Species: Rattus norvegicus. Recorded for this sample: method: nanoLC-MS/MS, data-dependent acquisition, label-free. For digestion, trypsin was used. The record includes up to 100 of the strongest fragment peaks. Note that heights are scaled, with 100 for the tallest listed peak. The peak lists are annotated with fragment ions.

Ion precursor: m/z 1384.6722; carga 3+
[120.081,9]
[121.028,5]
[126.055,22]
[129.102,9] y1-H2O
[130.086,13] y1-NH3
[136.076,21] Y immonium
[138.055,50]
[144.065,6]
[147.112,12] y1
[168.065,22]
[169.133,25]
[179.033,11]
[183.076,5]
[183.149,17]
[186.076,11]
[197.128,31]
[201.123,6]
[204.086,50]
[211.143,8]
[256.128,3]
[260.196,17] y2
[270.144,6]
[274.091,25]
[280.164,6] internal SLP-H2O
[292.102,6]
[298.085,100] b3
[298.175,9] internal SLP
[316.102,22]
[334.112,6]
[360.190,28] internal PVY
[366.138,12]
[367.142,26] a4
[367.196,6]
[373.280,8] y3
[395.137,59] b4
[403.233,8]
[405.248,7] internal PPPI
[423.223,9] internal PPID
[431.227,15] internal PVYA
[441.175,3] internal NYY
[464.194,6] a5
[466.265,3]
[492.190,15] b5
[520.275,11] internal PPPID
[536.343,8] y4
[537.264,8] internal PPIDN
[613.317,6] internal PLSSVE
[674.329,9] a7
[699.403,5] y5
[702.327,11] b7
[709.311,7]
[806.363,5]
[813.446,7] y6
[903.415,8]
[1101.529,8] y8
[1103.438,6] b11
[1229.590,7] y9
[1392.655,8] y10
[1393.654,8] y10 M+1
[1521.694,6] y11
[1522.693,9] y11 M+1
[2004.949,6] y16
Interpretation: C[Pyro-carbamidomethyl]GPPPPIDNGDITSLSLPVYAPLSSVEYQC[Carbamidomethyl]QNYYLLK
Assignment confidence: 0.40
Close rivals: none found
Observed mass: 4150.995 Da